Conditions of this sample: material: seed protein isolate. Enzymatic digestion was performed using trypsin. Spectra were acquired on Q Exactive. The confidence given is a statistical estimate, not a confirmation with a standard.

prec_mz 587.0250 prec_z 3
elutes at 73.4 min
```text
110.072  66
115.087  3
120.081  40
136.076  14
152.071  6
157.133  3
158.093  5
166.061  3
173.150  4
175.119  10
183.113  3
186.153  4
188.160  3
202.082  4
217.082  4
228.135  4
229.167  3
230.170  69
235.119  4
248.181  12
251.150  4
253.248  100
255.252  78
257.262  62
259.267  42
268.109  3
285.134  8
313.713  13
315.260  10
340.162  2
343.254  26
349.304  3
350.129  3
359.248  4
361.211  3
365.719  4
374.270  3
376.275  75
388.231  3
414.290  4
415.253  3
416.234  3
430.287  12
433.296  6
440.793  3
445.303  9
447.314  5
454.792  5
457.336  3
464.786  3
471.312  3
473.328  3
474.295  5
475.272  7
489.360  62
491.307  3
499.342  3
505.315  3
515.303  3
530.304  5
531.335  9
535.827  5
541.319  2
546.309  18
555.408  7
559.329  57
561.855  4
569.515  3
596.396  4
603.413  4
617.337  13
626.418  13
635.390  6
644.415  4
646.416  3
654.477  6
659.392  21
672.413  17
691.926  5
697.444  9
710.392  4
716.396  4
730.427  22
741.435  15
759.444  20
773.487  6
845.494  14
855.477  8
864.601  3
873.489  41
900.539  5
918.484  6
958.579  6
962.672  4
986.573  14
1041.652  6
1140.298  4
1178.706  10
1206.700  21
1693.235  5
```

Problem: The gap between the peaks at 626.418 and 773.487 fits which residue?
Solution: Gap of 147.069 observed, consistent with residue mass 147.068 for phenylalanine (F).

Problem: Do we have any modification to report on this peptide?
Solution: Yes, report a TMT 6/10/11-plex tag on the N-terminus and a TMT 6/10/11-plex tag on K11.

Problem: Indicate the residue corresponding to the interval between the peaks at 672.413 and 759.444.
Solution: Peak-to-peak difference 87.031; matches serine (S), residue mass 87.032.

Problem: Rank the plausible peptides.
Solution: {"[+229.1629]-LSEISNLFHLK[+229.1629]": "99%"}

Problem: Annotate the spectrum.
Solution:
H immonium 110.072
F immonium 120.081
tag ion 230.170
y(3)^2 313.713
a(1) 315.260
b(1) 343.254
y(1)-NH3 359.248
y(1) 376.275
b(2) 430.287
y(2) 489.360
a(3) 531.335
b(3)-H2O 541.319
b(3) 559.329
y(3) 626.418
a(4) 644.415
b(4) 672.413
b(5)-H2O 741.435
b(5) 759.444
y(4) 773.487
a(6) 845.494
b(6)-H2O 855.477
b(6) 873.489
a(7) 958.579
b(7) 986.573